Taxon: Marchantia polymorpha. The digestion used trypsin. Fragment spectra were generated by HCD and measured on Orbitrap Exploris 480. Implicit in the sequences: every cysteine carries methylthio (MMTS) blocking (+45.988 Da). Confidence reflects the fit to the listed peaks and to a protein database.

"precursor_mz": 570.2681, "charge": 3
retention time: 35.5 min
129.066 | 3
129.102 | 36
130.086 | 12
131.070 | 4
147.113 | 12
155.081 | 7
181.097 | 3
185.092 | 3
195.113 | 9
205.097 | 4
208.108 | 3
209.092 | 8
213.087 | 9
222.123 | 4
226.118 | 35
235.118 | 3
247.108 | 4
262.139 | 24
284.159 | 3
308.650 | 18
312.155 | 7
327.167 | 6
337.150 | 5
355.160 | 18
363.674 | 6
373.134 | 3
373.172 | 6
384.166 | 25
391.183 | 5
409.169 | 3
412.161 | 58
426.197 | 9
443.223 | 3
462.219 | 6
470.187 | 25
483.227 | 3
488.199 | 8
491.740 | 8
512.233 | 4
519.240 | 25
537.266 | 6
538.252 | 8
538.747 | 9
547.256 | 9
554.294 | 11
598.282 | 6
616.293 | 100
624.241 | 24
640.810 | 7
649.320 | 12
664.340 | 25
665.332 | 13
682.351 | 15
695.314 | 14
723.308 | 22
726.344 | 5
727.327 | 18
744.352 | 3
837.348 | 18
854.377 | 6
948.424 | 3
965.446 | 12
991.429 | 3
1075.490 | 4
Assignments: y1 (147.11), y2 (262.14), y3 (391.18), y4 (462.22), y5 (519.24), y6 (616.29), y6 2+ (308.65), y7 (744.35), y12 2+ (649.32), b3 (412.16), b5 (624.24), b6 (723.31), b7 (837.35), b8 (965.45), b8 2+ (483.23), b9 2+ (547.26), y1-H2O (129.10), y1-NH3 (130.09), y3-H2O (373.17), y6-H2O (598.28), y7-H2O (726.34), y7-NH3 (727.33), y7-H2O 2+ (363.67), y12-NH3 2+ (640.81), b8-NH3 (948.42), b9-H2O (1075.49), b9-H2O 2+ (538.25), b9-NH3 2+ (538.75), a2 (247.11), a3 (384.17), a6 (695.31), internal GA (129.07), internal PG (155.08), internal PD-CO (185.09), internal PD (213.09), internal QP (226.12), internal HP (235.12), internal PDV (312.16), internal PGAE (355.16), internal GAED (373.13), internal PDVN (426.20), internal PGAED (470.19), internal PDVNK (554.29), internal PDVNKQ (682.35)
Putative peptide: [Gln->pyro-Glu]-QYHPDVNKQPGAEDK, 99%
PTMs: cyclisation to pyroglutamate on the N-terminus | Elemental formula: C74H109N21O26 | Theoretical neutral mass: 1707.7853 Da | Precursor mass error: -1.6 ppm | Source protein: J domain-containing protein (AXG93_3825s1200, A0A176W839) | Organism: Marchantia polymorpha | Neutral mass: 1707.782 Da